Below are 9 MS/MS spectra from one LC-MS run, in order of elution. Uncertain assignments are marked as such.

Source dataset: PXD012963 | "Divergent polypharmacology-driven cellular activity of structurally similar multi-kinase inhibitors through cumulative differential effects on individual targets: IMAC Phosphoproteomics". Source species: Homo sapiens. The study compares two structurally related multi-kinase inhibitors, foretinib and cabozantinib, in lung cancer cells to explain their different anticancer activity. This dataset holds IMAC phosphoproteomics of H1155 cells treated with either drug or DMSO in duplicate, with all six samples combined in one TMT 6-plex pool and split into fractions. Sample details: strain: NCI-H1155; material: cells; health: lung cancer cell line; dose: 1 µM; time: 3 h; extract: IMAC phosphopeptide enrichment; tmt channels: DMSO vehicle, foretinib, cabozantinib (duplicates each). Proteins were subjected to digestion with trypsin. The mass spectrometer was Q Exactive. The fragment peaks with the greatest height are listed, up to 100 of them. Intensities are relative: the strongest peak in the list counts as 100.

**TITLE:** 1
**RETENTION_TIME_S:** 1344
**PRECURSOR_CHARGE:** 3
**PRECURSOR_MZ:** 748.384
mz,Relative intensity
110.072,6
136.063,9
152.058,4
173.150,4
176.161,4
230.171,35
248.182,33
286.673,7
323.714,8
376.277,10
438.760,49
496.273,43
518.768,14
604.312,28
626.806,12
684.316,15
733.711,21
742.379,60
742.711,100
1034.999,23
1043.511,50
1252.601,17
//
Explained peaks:
  230.171 cleaved tag
  323.714 y3++
  376.277 y1
  438.760 y5++
  496.273 y6++
  518.768 b7++
  604.312 y8++
  626.806 b9++
  684.316 b10++
  742.379 parent-H2O+++
  742.711 parent-NH3+++
  1252.601 b9
Suggested sequence: [TMT6plex]-TGTFREDTDDTERNK[TMT6plex]
Est. probability: 0.90
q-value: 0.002
Source protein: Ubiquitin carboxyl-terminal hydrolase 8 (USP8, P40818)
Order not fixed by the main ion series: T1-D7, T8-D9, T11-E12, R13-N14

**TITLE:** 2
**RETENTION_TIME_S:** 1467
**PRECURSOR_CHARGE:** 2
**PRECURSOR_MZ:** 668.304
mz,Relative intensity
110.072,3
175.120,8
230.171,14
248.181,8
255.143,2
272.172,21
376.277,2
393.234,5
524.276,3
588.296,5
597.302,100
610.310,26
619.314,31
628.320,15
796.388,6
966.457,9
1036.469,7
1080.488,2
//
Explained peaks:
  175.120 y1
  230.171 cleaved tag
  255.143 y2-NH3
  272.172 y2
  393.234 b1
  524.276 b2
  619.314 parent-H3PO4++
  796.388 b5
  966.457 b7-H3PO4
Suggested sequence: [TMT6plex]-YMSGQTS[Phospho]PR
Est. probability: 0.95
Source protein: Rab5 GDP/GTP exchange factor (RABGEF1, Q9UJ41)
Order not fixed by the main ion series: S3-Q5, T6-S7

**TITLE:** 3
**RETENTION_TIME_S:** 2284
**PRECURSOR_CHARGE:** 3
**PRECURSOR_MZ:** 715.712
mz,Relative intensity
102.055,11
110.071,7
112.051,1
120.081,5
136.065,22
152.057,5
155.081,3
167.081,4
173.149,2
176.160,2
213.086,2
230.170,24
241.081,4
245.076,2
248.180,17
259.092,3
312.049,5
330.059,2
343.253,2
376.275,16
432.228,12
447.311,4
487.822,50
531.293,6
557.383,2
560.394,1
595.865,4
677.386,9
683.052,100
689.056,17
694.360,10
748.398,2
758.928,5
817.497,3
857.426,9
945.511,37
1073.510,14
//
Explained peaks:
  120.081 F immonium
  230.170 cleaved tag
  376.275 y1
  432.228 b2
  487.822 y5++
  531.293 b3
  595.865 y7-H3PO4++
  683.052 parent-H3PO4+++
  694.360 b4
  758.928 y9-H3PO4++
  857.426 b5
  1073.510 b7-H3PO4
Suggested sequence: [TMT6plex]-SDVYYFS[Phospho]PSGK[TMT6plex]K[TMT6plex]
Est. probability: 0.99
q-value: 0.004
Source protein: Methyl-CpG-binding domain protein 2 (MBD2, Q9UBB5)
Order not fixed by the main ion series: S1-D2, F6-S7, P8-K11

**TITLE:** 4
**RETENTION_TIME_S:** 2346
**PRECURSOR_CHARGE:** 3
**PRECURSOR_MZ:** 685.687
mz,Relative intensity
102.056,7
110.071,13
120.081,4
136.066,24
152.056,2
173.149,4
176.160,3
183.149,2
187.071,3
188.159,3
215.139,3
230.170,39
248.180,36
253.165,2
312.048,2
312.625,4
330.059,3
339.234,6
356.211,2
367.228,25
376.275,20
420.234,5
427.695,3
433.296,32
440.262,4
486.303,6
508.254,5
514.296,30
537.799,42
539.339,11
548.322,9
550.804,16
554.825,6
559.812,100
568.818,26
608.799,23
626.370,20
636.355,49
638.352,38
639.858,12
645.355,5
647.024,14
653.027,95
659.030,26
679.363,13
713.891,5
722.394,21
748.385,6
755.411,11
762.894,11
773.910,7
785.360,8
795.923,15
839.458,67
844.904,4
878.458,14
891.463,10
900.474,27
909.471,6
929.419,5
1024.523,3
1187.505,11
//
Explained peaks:
  110.071 H immonium
  120.081 F immonium
  230.170 cleaved tag
  339.234 a1
  367.228 b1
  376.275 y1
  420.234 b5++
  433.296 y2
  486.303 a2
  514.296 b2
  548.322 y3
  554.825 b7++
  559.812 y8-H3PO4++
  608.799 y8++
  639.858 b9-H3PO4++
  653.027 parent-H3PO4+++
  679.363 y4
  722.394 y11-H3PO4++
  748.385 y5-H3PO4
  762.894 b11-H3PO4++
  795.923 y12-H3PO4++
  839.458 b5
Suggested sequence: [TMT6plex]-HFPLDLRTS[Phospho]MDGK[TMT6plex]
Est. probability: 0.90
Next best: [TMT6plex]-HFPLDLRT[Phospho]SMDGK[TMT6plex] (0.05)
These differ only in where the modification sits.
Source protein: AMP deaminase 2 (AMPD2, Q01433)
Order not fixed by the main ion series: P3-D5, L6-R7, T8-S9

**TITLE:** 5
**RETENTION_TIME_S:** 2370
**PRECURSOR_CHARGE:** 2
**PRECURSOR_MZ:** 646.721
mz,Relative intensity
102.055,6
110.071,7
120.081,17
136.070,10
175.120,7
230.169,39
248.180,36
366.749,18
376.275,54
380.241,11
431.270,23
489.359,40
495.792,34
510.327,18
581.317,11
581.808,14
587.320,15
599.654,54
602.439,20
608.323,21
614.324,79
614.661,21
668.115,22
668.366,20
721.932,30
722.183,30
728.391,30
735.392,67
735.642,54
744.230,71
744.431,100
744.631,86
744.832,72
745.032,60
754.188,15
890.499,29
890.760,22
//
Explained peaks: -
Suggested sequence: unidentified

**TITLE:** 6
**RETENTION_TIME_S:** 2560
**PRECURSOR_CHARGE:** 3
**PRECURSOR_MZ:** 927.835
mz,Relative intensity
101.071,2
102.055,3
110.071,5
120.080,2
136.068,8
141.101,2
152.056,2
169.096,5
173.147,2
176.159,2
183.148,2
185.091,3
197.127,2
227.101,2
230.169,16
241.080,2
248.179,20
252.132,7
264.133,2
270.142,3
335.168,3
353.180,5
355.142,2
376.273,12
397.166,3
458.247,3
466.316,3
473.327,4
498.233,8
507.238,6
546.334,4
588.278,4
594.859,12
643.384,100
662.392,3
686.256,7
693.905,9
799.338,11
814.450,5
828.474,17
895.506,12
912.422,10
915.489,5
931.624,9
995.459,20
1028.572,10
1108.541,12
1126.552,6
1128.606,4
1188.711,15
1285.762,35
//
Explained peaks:
  141.101 internal PA-CO
  169.096 internal PA
  230.169 cleaved tag
  252.132 internal PAT-H2O
  270.142 internal PAT
  355.142 internal PPC[Carbamidomethyl]
  376.273 y1
  397.166 b1
  466.316 y4++
  546.334 y5++
  588.278 b4-H3PO4
  594.859 y6++
  643.384 y7++
  686.256 b4
  693.905 y8++
  799.338 b5
  814.450 b6-H3PO4
  828.474 y11++
  912.422 b6
  915.489 b7-H3PO4
  931.624 y4
  995.459 b7-H2O
  1028.572 b8-H3PO4
  1108.541 b8-H2O
  1126.552 b8
  1188.711 y6
  1285.762 y7
Suggested sequence: [TMT6plex]-S[Phospho]SSDLITLPATTPPC[Carbamidomethyl]PTK[TMT6plex]K[TMT6plex]
Est. probability: 0.85
Next best: [TMT6plex]-SSS[Phospho]DLITLPATTPPC[Carbamidomethyl]PTK[TMT6plex]K[TMT6plex] (0.05); [TMT6plex]-SS[Phospho]SDLITLPATTPPC[Carbamidomethyl]PTK[TMT6plex]K[TMT6plex] (0.05)
These differ only in where the modification sits.
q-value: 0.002
Source protein: SH3 and PX domain-containing protein 2A (SH3PXD2A, Q5TCZ1)
Order not fixed by the main ion series: S2-D4, T7-L8, P9-T11, P16-K18

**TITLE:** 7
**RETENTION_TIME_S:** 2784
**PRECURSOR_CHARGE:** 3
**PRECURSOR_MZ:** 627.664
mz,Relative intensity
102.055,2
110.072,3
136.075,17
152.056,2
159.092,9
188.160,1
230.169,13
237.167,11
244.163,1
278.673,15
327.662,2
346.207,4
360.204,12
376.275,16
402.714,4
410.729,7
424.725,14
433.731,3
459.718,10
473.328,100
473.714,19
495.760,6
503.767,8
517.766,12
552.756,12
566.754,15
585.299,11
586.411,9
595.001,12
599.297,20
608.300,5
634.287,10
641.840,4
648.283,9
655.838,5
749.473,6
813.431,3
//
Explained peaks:
  102.055 E immonium
  136.075 Y immonium
  159.092 W immonium
  230.169 cleaved tag
  237.167 y2++
  244.163 b2++
  278.673 b3-H3PO4++
  327.662 b3++
  360.204 b4-H3PO4++
  376.275 y1
  424.725 b5-H3PO4++
  473.328 y2
  473.714 b5++
  517.766 b6-H3PO4++
  566.754 b6++
  586.411 y3
  595.001 parent-H3PO4+++
  599.297 b7-H3PO4++
  648.283 b7++
  655.838 b8-H3PO4++
  749.473 y4
Suggested sequence: [TMT6plex]-RTS[Phospho]YEWYIPK[TMT6plex]
Est. probability: 0.90
Next best: [TMT6plex]-RT[Phospho]SYEWYIPK[TMT6plex] (0.05)
These differ only in where the modification sits.
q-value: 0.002
Source protein: Trafficking protein particle complex subunit 11 (TRAPPC11, Q7Z392)
Order not fixed by the main ion series: R1-T2, Y4-E5

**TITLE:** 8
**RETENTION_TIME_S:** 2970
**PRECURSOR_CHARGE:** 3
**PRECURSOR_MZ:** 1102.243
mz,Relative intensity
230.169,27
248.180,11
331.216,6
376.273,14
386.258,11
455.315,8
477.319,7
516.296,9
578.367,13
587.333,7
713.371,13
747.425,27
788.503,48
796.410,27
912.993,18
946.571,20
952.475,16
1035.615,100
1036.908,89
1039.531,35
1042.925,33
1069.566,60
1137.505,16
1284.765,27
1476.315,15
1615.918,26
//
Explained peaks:
  230.169 cleaved tag
  331.216 b1
  376.273 y1
  455.315 internal PK[TMT6plex]
  477.319 y2
  516.296 b3
  578.367 y3
  587.333 b4
  713.371 b6-H3PO4
  788.503 y5
  796.410 b12-H3PO4++
  946.571 y7
  1035.615 y15++
  1137.505 b10-H3PO4
  1284.765 y10
  1615.918 y13
Suggested sequence: [TMT6plex]-TGQAGS[Phospho]LSGS[Phospho]PK[TMT6plex]PFSPQLSAPITTK[TMT6plex]
Est. probability: 0.70
Next best: [TMT6plex]-TGQAGSLS[Phospho]GS[Phospho]PK[TMT6plex]PFSPQLSAPITTK[TMT6plex] (0.25); [TMT6plex]-TGQAGS[Phospho]LS[Phospho]GSPK[TMT6plex]PFSPQLSAPITTK[TMT6plex] (0.05)
These differ only in where the modification sits.
Source protein: MYND-type zinc finger-containing chromatin reader ZMYND8 (ZMYND8, Q9ULU4)

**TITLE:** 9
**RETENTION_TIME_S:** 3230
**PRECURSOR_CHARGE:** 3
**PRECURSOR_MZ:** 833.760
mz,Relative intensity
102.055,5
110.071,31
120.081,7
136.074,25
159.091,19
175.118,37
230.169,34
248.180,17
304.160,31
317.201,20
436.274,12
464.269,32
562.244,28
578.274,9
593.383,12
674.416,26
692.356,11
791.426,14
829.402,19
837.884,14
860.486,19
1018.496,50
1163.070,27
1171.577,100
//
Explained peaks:
  102.055 E immonium
  120.081 F immonium
  136.074 Y immonium
  159.091 W immonium
  175.118 y1
  230.169 cleaved tag
  304.160 y2
  317.201 b1
  436.274 a2
  464.269 b2
  562.244 y4
  860.486 b5
Suggested sequence: [TMT6plex]-SFPLWYEEALK[TMT6plex]DEEER
Est. probability: 0.90
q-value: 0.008
Source protein: Melanoma-associated antigen 10 (MAGEA10, P43363)
Order not fixed by the main ion series: P3-W5, Y6-D12